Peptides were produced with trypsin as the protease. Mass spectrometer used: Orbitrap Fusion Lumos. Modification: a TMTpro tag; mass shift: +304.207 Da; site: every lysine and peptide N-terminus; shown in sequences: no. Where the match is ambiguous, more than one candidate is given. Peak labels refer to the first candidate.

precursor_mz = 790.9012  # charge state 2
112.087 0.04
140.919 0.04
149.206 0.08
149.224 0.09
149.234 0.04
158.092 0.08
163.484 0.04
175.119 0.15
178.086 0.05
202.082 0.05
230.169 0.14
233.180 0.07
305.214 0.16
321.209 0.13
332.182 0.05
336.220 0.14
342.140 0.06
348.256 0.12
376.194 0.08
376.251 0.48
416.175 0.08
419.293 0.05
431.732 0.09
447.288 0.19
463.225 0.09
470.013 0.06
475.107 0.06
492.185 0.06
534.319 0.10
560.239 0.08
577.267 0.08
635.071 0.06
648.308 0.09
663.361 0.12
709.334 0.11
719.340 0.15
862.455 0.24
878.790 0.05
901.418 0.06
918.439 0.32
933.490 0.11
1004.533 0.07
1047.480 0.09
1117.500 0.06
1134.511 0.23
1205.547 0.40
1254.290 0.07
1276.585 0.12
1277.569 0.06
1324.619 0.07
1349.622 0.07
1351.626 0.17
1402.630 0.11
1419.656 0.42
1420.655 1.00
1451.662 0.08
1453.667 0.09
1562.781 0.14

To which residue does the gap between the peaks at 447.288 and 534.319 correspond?
The peaks are 87.031 apart, matching serine (S) with residue mass 87.032.

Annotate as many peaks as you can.
112.087 immonium R-NH3 | 158.092 y1-NH3 | 175.119 y1 | 202.082 int. NS | 305.214 tag ion | 348.256 a1 | 376.194 y3 | 376.251 b1 | 416.175 int. ASEQ | 419.293 a2 | 447.288 b2 | 463.225 y4 | 534.319 b3 | 560.239 y5-NH3 | 577.267 y5 | 648.308 y6 | 663.361 b4 | 719.340 y7 | 862.455 b6 | 901.418 y9-NH3 | 918.439 y9 | 933.490 b7 | 1004.533 b8 | 1047.480 y10 | 1134.511 y11 | 1205.547 y12

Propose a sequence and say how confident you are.
- AASEQAAANSNSR	very high, 99%

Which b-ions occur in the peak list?
b1, b2, b3, b4, b6, b7 and b8.